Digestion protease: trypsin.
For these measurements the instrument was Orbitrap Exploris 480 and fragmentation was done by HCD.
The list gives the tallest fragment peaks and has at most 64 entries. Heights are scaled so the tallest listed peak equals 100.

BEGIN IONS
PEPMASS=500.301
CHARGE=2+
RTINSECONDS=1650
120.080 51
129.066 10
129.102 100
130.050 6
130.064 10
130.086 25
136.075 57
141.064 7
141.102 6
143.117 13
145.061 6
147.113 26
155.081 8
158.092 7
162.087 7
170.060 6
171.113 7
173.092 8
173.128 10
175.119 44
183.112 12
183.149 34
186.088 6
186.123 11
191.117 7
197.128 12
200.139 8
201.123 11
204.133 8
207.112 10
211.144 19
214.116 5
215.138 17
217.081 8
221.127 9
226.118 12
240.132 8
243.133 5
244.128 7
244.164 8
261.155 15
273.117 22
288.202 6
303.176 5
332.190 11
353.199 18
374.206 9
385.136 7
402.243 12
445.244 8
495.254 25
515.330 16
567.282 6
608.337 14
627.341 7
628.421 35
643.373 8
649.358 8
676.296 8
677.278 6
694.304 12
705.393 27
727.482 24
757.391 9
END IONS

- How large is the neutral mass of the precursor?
  Subtract 1.00728 from the m/z and multiply the result by 2: 998.587 Da.

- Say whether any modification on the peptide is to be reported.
  No, none.

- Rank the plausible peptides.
  1) SGQVLIVQR, probability 99%

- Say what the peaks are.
  b2: 145.061
y1-NH3: 158.092
y1: 175.119
b3: 273.117
y2: 303.176
y3: 402.243
y4: 515.330
y5: 628.421
y6: 727.482

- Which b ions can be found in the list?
  b2 and b3.

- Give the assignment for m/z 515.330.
  m/z 515.330 represents y4, namely the last 4 residues (IVQR), charge 1+.

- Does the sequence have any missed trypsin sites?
  None were missed.